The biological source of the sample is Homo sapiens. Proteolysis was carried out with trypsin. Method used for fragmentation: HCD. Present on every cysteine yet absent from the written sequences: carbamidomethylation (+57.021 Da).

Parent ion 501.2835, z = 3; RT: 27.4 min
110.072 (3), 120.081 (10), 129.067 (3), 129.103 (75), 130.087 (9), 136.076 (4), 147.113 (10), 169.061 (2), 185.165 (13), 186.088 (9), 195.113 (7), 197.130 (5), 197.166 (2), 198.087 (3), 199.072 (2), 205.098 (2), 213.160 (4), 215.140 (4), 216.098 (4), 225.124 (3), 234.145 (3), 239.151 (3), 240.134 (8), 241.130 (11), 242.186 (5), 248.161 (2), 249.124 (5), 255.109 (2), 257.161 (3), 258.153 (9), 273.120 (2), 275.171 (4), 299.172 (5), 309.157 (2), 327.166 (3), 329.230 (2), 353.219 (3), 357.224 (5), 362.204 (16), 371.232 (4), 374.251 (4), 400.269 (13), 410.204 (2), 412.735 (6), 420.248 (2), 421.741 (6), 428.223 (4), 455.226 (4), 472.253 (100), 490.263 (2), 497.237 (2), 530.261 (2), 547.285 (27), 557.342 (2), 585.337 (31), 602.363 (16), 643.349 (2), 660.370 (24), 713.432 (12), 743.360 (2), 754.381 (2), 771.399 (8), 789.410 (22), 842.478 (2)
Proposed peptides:
1. TRVDLKELGQSQK | 0.99
Modifications: none
Elemental formula: C63H112N20O22
Backbone bonds with an ion: 11 of 12
Measured neutral mass: 1500.829 Da
Residues whose order the peaks leave open: T1-R2
Interpreted peaks: y1+ (147.113); y2+ (275.171); y3+ (362.204); y4+ (490.263); y5+ (547.285); y6+ (660.370); y7+ (789.410); b2+ (258.153); b3+ (357.224); b4+ (472.253); b5+ (585.337); b6+ (713.432); b7+ (842.478); b7++ (421.741); y1-H2O+ (129.103); y1-NH3+ (130.087); y2-H2O+ (257.161); y5-NH3+ (530.261); y7-H2O+ (771.399); b2-NH3+ (241.130); b4-NH3+ (455.226); b7-H2O++ (412.735); a3+ (329.230); a5+ (557.342); int GQ (186.088); int QS-H2O (198.087); int QS (216.098); int LK (242.186); int GQS-H2O (255.109); int GQS (273.120); int LGQ (299.172); int LKE-H2O (353.219); int LKE (371.232)